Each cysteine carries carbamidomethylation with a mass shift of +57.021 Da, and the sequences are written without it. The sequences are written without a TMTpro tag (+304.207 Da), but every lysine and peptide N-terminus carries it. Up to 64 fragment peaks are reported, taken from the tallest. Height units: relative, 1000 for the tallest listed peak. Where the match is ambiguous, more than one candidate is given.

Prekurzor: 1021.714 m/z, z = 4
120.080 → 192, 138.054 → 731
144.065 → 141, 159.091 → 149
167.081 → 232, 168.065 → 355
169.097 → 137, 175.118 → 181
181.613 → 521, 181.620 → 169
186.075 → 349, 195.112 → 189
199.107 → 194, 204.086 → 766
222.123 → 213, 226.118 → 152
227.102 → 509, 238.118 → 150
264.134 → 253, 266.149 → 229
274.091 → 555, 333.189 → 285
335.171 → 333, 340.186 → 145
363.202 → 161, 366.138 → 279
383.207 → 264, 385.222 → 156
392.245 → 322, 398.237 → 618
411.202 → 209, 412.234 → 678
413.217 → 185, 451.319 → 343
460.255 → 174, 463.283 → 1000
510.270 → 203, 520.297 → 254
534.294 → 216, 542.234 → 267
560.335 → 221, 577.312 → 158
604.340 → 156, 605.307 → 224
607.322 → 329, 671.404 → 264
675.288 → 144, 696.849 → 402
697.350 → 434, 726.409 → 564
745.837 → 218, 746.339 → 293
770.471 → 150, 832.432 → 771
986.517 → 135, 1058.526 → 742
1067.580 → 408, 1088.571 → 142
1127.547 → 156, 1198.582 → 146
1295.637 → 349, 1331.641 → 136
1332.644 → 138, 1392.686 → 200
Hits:
1) SAPPS[Phospho]PPFPPPPAFPELAACT[Phospho]PPAS[Phospho]PEPMSALASR (90%)
Formula: C169[13C]7H271N40[15N]2O59P3S2
Calculated mass: 4082.8326 Da
Explained intensity: 44%
Backbone bonds with an ion: 9 of 34
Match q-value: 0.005
Measured neutral mass: 4082.827 Da
Peak annotations: 463.283 (b2), 832.432 (y8), 1058.526 (y10), 726.409 (b5-H3PO4), 697.350 (y14-H3PO4++ M+1), 1067.580 (b8-H3PO4), 696.849 (y14-H3PO4++), 1295.637 (y13-H3PO4), 607.322 (PPPPAF internal), 392.245 (b1), 746.339 (y14++ M+1), 333.189 (y3), 266.149 (APP internal), 560.335 (b3), 745.837 (y14++), 510.270 (PPPAF internal), 1392.686 (y14-H3PO4), 120.080 (immonium F), 413.217 (PPAF internal), 175.118 (y1), 460.255 (PPPPA internal), 363.202 (PPPA internal), 1127.547 (y11-H3PO4), 604.340 (y6), 1198.582 (y12-H3PO4), 340.186 (PEL internal)

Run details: This sample is of Homo sapiens origin. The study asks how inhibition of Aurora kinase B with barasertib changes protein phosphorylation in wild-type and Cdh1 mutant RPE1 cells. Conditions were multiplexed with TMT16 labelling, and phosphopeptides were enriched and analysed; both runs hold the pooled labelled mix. Sample details: strain: RPE1; material: cells; tmt mix: wild type and Cdh1 mutant, barasertib and untreated. enzyme=trypsin. Measured on Orbitrap Eclipse (HCD).